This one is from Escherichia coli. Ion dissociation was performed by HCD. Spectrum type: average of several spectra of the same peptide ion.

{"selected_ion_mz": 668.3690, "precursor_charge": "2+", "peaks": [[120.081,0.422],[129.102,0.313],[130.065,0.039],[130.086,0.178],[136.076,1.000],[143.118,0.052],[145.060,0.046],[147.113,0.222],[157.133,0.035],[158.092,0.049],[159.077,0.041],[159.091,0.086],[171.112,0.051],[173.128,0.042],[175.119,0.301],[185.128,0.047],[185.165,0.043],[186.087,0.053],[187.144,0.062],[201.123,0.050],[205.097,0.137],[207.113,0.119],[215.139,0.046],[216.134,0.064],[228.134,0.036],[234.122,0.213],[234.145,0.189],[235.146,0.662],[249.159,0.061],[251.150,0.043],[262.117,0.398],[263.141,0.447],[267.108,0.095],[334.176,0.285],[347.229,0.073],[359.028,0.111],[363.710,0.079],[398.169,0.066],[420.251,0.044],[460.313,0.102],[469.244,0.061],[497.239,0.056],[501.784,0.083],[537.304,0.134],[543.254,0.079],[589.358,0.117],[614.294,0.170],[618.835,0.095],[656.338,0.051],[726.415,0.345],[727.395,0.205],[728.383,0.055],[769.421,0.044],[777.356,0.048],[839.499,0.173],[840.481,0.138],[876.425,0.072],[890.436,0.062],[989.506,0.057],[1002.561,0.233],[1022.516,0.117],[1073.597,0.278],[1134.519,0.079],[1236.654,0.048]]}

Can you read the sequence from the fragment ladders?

The precursor at m/z 668.3690 with charge 2+ has a neutral mass of 1334.723 Da.

The y series is read from the C-terminus and starts from water plus a proton (19.018):
y1 147.113: +128.095 = K
y2 234.145: +87.032 = S
y3 347.229: +113.084 = L/I
y4 460.313: +113.084 = L/I
y5 589.358: +129.045 = E
y6 726.415: +137.057 = H
y7 839.499: +113.084 = L/I
y8 1002.561: +163.062 = Y
y9 1073.597: +71.036 = A
y10 1236.654: +163.057 = Y
MH+ minus the last y ion: 99.08 = V

Beginning at a proton (1.007), read the b ions from the N-terminus:
b2 263.141: +262.134 = a gap that may be V + Y (this step gives no order)
b3 334.176: +71.035 = A
b4 497.239: +163.063 = Y
b(n) 876.425: +379.186 = residues not identified by this step
b(n) 989.506: +113.081 = L/I
Delta mass, final b ion to full peptide (MH+ minus water): 328.21 = residues not identified by this step

Answer: the peptide is VYAYIHEILSK, with calculated mass 1334.723 Da. The steps do not tell L from I, so the letters chosen there are not shown by the ladders.

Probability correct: 0.99
Fragment annotation: {"y1-H2O": 129.102, "y1-NH3": 130.086, "imm. Y": 136.076, "y1": 147.113, "internal-LS-CO": 173.128, "internal-LS": 201.123, "y2-H2O": 216.134, "y2": 234.145, "a2": 235.146, "internal-IH": 251.150, "b2": 263.141, "internal-HE": 267.108, "b3": 334.176, "y3": 347.229, "y6²⁺": 363.710, "internal-YAY": 398.169, "y7²⁺": 420.251, "y4": 460.313, "a4": 469.244, "b4": 497.239, "y8²⁺": 501.784, "y9²⁺": 537.304, "internal-YIHE": 543.254, "y5": 589.358, "y10²⁺": 618.835, "y6": 726.415, "y7": 839.499, "b7": 876.425, "b8": 989.506, "y8": 1002.561, "y9": 1073.597, "y10": 1236.654}